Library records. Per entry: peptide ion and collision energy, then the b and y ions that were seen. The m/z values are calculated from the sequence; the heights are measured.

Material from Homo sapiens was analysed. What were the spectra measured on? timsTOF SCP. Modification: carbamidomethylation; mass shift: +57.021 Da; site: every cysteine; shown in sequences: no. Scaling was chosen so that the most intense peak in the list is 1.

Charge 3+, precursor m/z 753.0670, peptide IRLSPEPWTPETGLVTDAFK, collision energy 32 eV
589.309 (1.00) "y11^2+"; 589.322 (0.97) "b10^2+"; 397.226 (0.85) "y7^2+"; 476.261 (0.74) "y9^2+"
696.404 (0.71) "b6"; 540.795 (0.68) "b9^2+"; 490.272 (0.62) "b8^2+"; 397.232 (0.61) "b7^2+"
732.872 (0.56) "y13^2+"; 639.832 (0.53) "y12^2+"; 1080.584 (0.48) "b9"; 1080.557 (0.47) "y10"
781.398 (0.38) "y14^2+"; 581.293 (0.36) "y5"; 979.536 (0.36) "b8"; 383.277 (0.34) "b3"
1177.610 (0.33) "y11"; 680.361 (0.29) "y6"; 850.467 (0.29) "y8"; 793.445 (0.29) "y7"
793.457 (0.28) "b7"; 470.309 (0.27) "b4"; 951.515 (0.21) "y9"; 567.361 (0.19) "b5"
704.367 (0.14) "b12^2+"; 540.782 (0.11) "y10^2+"; 1177.636 (0.09) "b10"; 1278.658 (0.08) "y12"

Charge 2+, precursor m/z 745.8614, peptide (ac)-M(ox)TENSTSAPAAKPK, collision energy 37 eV
611.388 (1.00) "y6"; 291.101 (0.55) "b2"; 420.144 (0.49) "b3"; 682.425 (0.46) "y7"
1071.579 (0.44) "y11"; 534.186 (0.43) "b4"; 870.504 (0.41) "y9"; 372.261 (0.39) "y3"
957.536 (0.28) "y10"; 769.457 (0.18) "y8"

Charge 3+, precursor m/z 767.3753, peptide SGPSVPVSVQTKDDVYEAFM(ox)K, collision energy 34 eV
428.214 (1.00) "b5"; 795.379 (0.93) "y13^2+"; 838.895 (0.75) "y14^2+"; 936.956 (0.74) "y16^2+"
986.490 (0.68) "y17^2+"; 804.360 (0.60) "y6"; 329.146 (0.56) "b4"; 441.217 (0.55) "y3"
512.254 (0.54) "y4"; 641.296 (0.45) "y5"; 888.430 (0.29) "y15^2+"

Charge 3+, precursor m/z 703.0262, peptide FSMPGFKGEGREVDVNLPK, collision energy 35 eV
491.229 (1.00) "b9^2+"; 662.311 (0.91) "b12^2+"; 244.166 (0.84) "y2"; 563.814 (0.78) "y10^2+"
366.148 (0.76) "b3"; 720.894 (0.74) "y13^2+"; 822.939 (0.69) "y15^2+"; 871.465 (0.67) "y16^2+"
875.914 (0.67) "b16^2+"; 656.846 (0.59) "y12^2+"; 936.985 (0.59) "y17^2+"; 357.250 (0.53) "y3"
818.893 (0.52) "b15^2+"; 932.457 (0.46) "b17^2+"; 980.501 (0.43) "y18^2+"; 520.222 (0.40) "b5"
570.361 (0.27) "y5"; 685.388 (0.07) "y6"; 981.450 (0.06) "b9"

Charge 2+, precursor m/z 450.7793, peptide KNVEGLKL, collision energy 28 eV
641.362 (1.00) "b6"; 559.345 (0.49) "y5"; 528.278 (0.43) "b5"; 260.197 (0.37) "y2"
471.256 (0.37) "b4"; 769.457 (0.31) "b7"; 658.413 (0.29) "y6"; 430.302 (0.28) "y4"
342.214 (0.26) "b3"; 772.456 (0.23) "y7"

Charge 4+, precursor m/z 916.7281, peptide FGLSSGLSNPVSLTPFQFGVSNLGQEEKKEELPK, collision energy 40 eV
892.973 (1.00) "y16^2+"; 1104.071 (0.88) "y19^2+"; 549.267 (0.64) "b6"; 966.507 (0.60) "y17^2+"
1203.121 (0.60) "y21^2+"; 863.426 (0.51) "b9"; 864.462 (0.47) "y15^2+"; 749.383 (0.45) "b8"
405.213 (0.44) "b4"; 1000.567 (0.31) "y8"; 1146.579 (0.06) "b12"

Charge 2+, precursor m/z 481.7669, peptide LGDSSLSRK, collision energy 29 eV
849.442 (1.00) "y8"; 503.330 (0.83) "y4"; 590.362 (0.73) "y5"; 677.394 (0.58) "y6"
390.246 (0.54) "y3"; 286.140 (0.43) "b3"; 303.214 (0.42) "y2"; 816.421 (0.39) "b8"
792.421 (0.38) "y7"; 373.172 (0.29) "b4"

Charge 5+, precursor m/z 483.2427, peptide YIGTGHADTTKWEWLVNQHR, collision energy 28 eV
554.279 (1.00) "y4"; 541.281 (0.86) "y8^2+"; 653.348 (0.77) "y5"; 312.178 (0.74) "y2"
815.368 (0.74) "b8"; 440.236 (0.71) "y3"; 634.320 (0.22) "y9^2+"

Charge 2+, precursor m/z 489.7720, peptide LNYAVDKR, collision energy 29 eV
588.346 (1.00) "y5"; 751.410 (0.75) "y6"; 303.214 (0.69) "y2"; 391.198 (0.68) "b3"
865.453 (0.57) "y7"; 517.309 (0.49) "y4"; 676.330 (0.38) "b6"; 228.134 (0.34) "b2"
561.303 (0.33) "b5"; 418.241 (0.31) "y3"; 462.235 (0.18) "b4"